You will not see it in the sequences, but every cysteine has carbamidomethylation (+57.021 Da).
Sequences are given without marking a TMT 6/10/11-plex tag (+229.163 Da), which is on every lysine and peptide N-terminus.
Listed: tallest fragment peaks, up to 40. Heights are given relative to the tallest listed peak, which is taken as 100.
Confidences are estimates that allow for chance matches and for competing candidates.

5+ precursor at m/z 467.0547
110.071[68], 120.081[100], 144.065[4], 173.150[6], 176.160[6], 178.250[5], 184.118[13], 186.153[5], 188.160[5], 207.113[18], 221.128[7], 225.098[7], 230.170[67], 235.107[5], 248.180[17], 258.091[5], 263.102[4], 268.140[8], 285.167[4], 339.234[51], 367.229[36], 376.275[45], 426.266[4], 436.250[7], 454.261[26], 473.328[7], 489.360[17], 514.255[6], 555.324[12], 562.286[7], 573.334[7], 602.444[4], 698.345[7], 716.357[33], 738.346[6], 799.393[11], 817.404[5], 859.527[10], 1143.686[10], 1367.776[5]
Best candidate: HSFDTFSHQRPCLLK
Confidence: high
Molecular formula: C99[13C]8H165N27[15N]2O27S | Intensity explained: 85% | Cleavages seen: 10 of 14 | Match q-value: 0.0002 | Protein: Aldehyde dehydrogenase family 3 member A2 (ALDH3A2, P51648) | Residues: 414-428 | Precursor neutral mass: 2330.237 Da
Marked peaks: 376.275: y1, 489.360: y2, 602.444: y3, 859.527: y5, 1143.686: y7, 1367.776: y9, 367.229: b1, 184.118: b1²⁺, 454.261: b2, 716.357: b4, 817.404: b5, 436.250: b2-H2O, 698.345: b4-H2O, 799.393: b5-H2O, 339.234: a1, 426.266: a2, 573.334: a3, 207.113: int SF-CO, 225.098: int SH, 235.107: int SF, 258.091: int PC, 263.102: int FD, 285.167: int QR, 110.071: Imm-H, 120.081: Imm-F, 230.170: tag ion

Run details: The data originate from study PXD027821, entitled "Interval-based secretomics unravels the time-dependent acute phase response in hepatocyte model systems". The sample was obtained from Homo sapiens. Recorded for this sample: material: secretome (cell culture supernatant). The digesting enzyme was trypsin. Instrument | Q Exactive.